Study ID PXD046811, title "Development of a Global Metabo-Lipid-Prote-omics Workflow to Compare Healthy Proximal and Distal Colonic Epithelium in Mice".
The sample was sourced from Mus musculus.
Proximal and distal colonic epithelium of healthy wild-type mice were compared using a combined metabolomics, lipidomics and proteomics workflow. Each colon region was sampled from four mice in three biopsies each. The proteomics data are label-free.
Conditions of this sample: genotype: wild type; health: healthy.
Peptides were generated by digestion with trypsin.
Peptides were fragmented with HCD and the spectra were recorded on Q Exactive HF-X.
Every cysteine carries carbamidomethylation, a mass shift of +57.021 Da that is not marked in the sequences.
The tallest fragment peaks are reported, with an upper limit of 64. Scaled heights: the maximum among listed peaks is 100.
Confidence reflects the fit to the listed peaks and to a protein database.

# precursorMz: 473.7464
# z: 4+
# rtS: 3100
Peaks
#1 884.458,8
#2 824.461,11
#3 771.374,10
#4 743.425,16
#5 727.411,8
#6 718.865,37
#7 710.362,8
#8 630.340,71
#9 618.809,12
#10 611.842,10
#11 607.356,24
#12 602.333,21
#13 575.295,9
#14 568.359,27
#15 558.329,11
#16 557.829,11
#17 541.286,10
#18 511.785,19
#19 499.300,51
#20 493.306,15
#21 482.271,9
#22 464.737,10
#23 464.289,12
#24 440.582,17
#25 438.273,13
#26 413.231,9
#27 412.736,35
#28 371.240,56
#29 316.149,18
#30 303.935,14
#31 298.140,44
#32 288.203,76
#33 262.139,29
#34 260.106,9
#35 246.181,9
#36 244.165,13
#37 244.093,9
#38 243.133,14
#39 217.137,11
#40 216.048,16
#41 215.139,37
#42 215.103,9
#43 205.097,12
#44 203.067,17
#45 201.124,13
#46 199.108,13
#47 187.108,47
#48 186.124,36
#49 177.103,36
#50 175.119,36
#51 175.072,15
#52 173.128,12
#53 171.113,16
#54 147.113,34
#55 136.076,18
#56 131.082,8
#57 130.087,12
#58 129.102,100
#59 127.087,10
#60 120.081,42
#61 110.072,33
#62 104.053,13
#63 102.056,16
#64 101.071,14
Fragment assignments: 101.07 imm Q, 102.06 imm E, 110.07 imm H, 175.12 y1, 215.14 a2, 243.13 b2, 262.14 y4-H2O++, 541.29 y4, 575.30 y9++, 618.81 y10++, 710.36 y12-NH3++, 718.87 y12++, 771.37 y6, 884.46 y7
Sequence: LENVSLSHQLTETQHR (0.99)
Mods: none | Elemental formula: C79H130N26O28 | Theoretical neutral mass: 1890.9548 Da | Explained intensity: 19% | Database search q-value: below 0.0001 | Protein: Golgin subfamily A member 3 (Golga3, P55937) | Species: Mus musculus | Neutral mass: 1890.956 Da | Residues whose order the peaks leave open: L1-E2, N3-V4, S5-L6, H8-Q9, T11-E12, T13-H15
Probable co-eluting peptide: DSLMQPVR, charge 2, m/z 473.25; its peaks: 203.07 b2, 316.15 b3, 371.24 y3, 499.30 y4, 630.34 y5, 743.43 y6